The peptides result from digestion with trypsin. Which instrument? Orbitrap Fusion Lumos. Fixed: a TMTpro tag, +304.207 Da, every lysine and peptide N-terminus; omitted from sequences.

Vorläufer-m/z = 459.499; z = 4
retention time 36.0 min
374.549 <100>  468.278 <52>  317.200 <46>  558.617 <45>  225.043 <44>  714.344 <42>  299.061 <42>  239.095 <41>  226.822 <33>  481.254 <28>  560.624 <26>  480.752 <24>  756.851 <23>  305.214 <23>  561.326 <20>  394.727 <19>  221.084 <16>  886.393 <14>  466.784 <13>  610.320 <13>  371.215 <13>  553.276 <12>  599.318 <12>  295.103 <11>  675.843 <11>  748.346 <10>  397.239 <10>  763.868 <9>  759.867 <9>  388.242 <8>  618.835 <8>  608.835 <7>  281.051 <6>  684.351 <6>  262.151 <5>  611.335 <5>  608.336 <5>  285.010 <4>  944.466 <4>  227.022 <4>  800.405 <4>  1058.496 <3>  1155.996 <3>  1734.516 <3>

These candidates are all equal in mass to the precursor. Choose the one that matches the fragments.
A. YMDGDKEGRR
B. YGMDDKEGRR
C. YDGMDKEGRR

Select A (YMDGDKEGRR). b and y ions that find a matching peak: 10 for A, 5 for B and 5 for C.

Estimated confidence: 98%
Assigned peaks: [(305.214, "cleaved tag"), (317.200, "y5+++"), (371.215, "y3-NH3"), (374.549, "y7+++"), (388.242, "y3"), (466.784, "y5-NH3++"), (468.278, "b1"), (561.326, "y7++"), (599.318, "b2"), (610.320, "y8-NH3++"), (618.835, "y8++"), (675.843, "y9-NH3++"), (684.351, "y9++"), (714.344, "b3"), (886.393, "b5")]